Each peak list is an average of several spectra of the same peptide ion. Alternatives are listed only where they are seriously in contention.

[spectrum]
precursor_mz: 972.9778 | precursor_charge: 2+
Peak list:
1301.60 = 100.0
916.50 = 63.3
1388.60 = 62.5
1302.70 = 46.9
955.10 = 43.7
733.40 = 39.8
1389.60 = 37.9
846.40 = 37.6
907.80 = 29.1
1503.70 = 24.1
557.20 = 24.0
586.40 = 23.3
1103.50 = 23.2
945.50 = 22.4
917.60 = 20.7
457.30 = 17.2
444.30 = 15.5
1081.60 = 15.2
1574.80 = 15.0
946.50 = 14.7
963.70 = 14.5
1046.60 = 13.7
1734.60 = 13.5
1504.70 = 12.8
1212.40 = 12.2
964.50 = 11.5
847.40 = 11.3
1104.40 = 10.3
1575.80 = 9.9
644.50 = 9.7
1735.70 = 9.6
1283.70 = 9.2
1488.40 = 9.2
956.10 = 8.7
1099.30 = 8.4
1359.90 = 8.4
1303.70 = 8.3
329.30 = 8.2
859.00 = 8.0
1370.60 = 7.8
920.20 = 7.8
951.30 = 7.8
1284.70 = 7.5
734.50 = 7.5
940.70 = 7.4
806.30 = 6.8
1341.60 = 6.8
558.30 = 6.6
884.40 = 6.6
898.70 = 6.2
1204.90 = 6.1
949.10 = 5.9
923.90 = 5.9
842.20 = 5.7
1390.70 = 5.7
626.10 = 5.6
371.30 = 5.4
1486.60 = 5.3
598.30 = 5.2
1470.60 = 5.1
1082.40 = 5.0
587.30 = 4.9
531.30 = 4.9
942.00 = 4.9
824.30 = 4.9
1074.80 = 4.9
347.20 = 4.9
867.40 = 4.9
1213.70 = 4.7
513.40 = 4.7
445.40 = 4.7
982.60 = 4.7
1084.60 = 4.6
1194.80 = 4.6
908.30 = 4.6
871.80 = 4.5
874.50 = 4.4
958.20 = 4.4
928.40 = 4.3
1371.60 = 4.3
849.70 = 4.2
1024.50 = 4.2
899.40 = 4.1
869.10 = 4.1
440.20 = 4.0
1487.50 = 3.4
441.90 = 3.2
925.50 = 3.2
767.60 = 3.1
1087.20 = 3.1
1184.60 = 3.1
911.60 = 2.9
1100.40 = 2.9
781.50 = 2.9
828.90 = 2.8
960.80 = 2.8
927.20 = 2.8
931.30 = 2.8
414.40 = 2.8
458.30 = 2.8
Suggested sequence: IPC(+57.02)ADSPTGTVLFEQGPR
Confidence: 0.99
Alternative assignments: none
Mods: carbamidomethylation on C3
Theoretical neutral mass: 1943.9411 Da
Protein: Protoporphyrinogen oxidase (hem14, Q10062)
Position in protein: 46-63
Taxon: Schizosaccharomyces pombe
Peak identities: y3 at 329.30, b3 at 371.30, y4-NH3 at 440.20, y4 at 457.30, y4 isotope at 458.30, b5 at 557.20, b5 isotope at 558.30, y5 at 586.40, y5 isotope at 587.30, b6-H2O at 626.10, b6 at 644.50, y6 at 733.40, y6 isotope at 734.50, b8-H2O at 824.30, b8 at 842.20, y7 at 846.40, y7 isotope at 847.40, b9 at 899.40, y17++ at 916.50, y8-NH3 at 928.40, y8 at 945.50, y8 isotope at 946.50, prec-H2O++ at 963.70, y9 at 1046.60, b11-H2O at 1081.60, b11-H2O isotope at 1082.40, b11 at 1099.30, b11 isotope at 1100.40, y10 at 1103.50, y10 isotope at 1104.40, a12 at 1184.60, b12 at 1212.40, y12-H2O at 1283.70, y12 at 1301.60, y12 isotope at 1302.70, b13-H2O at 1341.60, y13-H2O at 1370.60, y13 at 1388.60, y13 isotope at 1389.60, b14-H2O at 1470.60, y14-NH3 at 1486.60, y14-NH3 isotope at 1487.50, y14 at 1503.70, y14 isotope at 1504.70, y15 at 1574.80, y15 isotope at 1575.80, y16 at 1734.60, y16 isotope at 1735.70

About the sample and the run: The origin of the sample is Schizosaccharomyces pombe. The fragments were produced by CID. Fragment masses are of low resolution, good to about 0.5 m/z.